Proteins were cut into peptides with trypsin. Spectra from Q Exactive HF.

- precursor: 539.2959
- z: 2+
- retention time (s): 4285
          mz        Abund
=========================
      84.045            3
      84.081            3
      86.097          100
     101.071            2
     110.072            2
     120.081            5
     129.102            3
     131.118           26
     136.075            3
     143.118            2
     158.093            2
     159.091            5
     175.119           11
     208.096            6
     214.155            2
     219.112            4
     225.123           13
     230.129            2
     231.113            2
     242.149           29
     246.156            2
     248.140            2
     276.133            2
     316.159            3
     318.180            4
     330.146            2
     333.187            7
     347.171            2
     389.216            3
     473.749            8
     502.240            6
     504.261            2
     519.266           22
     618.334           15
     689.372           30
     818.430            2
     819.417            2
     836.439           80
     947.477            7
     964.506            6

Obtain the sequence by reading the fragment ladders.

Precursor record: m/z 539.2959 | charge 2+ | neutral mass 1076.577 Da.

y series, C-terminal residue first, counted from water plus a proton (19.018):
y1 175.119: +156.101 = R
y2 246.156: +71.037 = A
y3 333.187: +87.031 = S
y4 519.266: +186.079 = W
y5 618.334: +99.068 = V
y6 689.372: +71.038 = A
y7 836.439: +147.067 = F
y8 964.506: +128.067 = Q
Step from the last y ion to MH+: 113.08 = L/I

The b ions, taken from the N-terminus, build up from a proton (1.007):
b2 242.149: +241.142 = a mass that would fit L/I + Q
b3 389.216: +147.067 = F

The match is the peptide IQFAVWSAR. Its calculated mass is 1076.577 Da. Note that the steps do not separate L from I.

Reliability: almost certain
Peak identities: 86.097 = imm. L/I | 836.439 = y7 | 689.372 = y6 | 242.149 = b2 | 519.266 = y4 | 618.334 = y5 | 225.123 = b2-NH3 | 175.119 = y1 | 473.749 = y8-H2O^2 | 947.477 = y8-NH3 | 333.187 = y3 | 964.506 = y8 | 502.240 = y4-NH3 | 159.091 = imm. W | 120.081 = imm. F | 219.112 = int FA | 318.180 = int FAV | 389.216 = b3 | 84.045 = imm. Q-NH3 | 316.159 = y3-NH3 | 246.156 = y2 | 347.171 = int QFA | 248.140 = int QF-CO | 819.417 = y7-NH3 | 101.071 = imm. Q | 504.261 = int FAVW | 214.155 = a2 | 158.093 = y1-NH3 | 276.133 = int QF | 818.430 = y7-H2O